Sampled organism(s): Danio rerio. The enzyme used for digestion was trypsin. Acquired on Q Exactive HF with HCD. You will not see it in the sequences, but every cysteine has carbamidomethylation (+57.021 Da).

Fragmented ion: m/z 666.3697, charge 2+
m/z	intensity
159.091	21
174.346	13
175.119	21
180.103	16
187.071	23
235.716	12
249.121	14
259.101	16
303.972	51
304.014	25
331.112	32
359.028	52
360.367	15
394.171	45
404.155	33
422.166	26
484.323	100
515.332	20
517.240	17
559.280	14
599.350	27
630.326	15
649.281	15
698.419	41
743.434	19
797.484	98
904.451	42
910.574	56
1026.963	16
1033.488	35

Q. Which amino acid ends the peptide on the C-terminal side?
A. Arginine, R.

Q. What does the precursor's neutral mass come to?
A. Multiplying (m/z − 1.00728) by 2 gives a neutral mass of 1330.725 Da.

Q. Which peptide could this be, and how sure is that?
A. SGGGYIVVDPVLR
Reliability: 99%
Could also be: -

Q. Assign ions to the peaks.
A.
y1 175.119
y4 484.323
y5 599.350
y6 698.419
y7 797.484
y8 910.574
b4 259.101
b5 422.166
b5-18 404.155
b6-18 517.240
a5 394.171

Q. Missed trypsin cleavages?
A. Zero.

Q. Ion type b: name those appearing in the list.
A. b4 and b5.